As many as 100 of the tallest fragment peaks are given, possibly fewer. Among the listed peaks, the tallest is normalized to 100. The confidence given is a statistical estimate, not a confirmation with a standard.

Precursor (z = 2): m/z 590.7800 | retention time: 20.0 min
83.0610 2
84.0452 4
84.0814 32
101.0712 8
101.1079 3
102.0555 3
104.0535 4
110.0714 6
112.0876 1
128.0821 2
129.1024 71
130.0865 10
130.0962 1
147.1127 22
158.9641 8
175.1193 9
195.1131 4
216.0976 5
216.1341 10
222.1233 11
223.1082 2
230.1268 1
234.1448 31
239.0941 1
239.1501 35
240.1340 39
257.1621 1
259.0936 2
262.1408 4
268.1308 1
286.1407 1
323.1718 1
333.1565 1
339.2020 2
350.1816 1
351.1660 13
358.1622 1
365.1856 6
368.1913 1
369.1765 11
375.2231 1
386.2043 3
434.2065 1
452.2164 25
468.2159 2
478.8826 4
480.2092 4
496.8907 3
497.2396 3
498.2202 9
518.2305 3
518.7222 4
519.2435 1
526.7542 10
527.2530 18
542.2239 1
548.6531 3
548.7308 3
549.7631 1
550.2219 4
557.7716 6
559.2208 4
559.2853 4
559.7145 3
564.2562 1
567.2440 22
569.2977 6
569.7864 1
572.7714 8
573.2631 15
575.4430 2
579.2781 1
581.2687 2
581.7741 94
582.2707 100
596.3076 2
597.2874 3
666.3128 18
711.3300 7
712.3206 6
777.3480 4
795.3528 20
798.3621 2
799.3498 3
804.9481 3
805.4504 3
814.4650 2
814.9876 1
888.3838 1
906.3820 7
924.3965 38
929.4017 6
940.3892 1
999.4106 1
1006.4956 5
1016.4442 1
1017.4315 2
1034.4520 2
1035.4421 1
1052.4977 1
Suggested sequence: QKEEVDSMSK
Chance of being right: 99%
Elemental formula: C47H81N13O20S | Monoisotopic mass: 1179.5442 Da | Precursor error: +1.1 ppm | Matched intensity: 78% | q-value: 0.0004 | Source protein: PHD finger protein 3 (PHF3, Q92576) | Position in protein: 1094-1103 | Observed mass: 1179.545 Da | Residues whose order the peaks leave open: none
Matched peaks:
mz,ion
582.2707,precursor-NH3²⁺
581.7741,precursor-H2O²⁺
129.1024,y1-H2O
240.1340,b2-NH3
924.3965,y8
239.1501,b2-H2O
84.0814,immonium K-NH3
234.1448,y2
452.2164,y4
147.1127,y1
567.2440,y5
795.3528,y7
666.3128,y6
369.1765,b3-NH3
216.1341,y2-H2O
130.0865,y1-NH3
526.7542,y9²⁺
498.2202,b4-NH3
101.0712,a1
906.3820,y8-H2O
711.3300,b6-H2O
712.3206,b6-NH3
365.1856,y3
929.4017,b8-H2O
777.3480,y7-H2O
550.2219,y5-NH3
104.0535,immonium M
84.0452,immonium E-H2O
597.2874,b5-NH3
518.2305,y9-NH3²⁺
386.2043,b3
102.0555,immonium E
497.2396,b4-H2O
101.1079,immonium K
799.3498,b7-NH3
596.3076,b5-H2O
798.3621,b7-H2O
1034.4520,b9
1017.4315,b9-NH3
259.0936,internal-EE
1016.4442,b9-H2O
257.1621,b2
434.2065,y4-H2O
1052.4977,y9
368.1913,b3-H2O
358.1622,internal-EEV

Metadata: The sample comes from Homo sapiens. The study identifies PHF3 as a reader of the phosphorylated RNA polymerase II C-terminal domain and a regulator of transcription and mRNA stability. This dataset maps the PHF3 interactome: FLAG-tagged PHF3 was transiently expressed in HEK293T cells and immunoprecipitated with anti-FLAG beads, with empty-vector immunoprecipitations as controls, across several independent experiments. Experimental condition: strain: HEK293T; material: cells (anti-FLAG immunoprecipitate); time: 48 h after transfection. Enzymatic digestion was performed using trypsin. Setup: Q Exactive, HCD.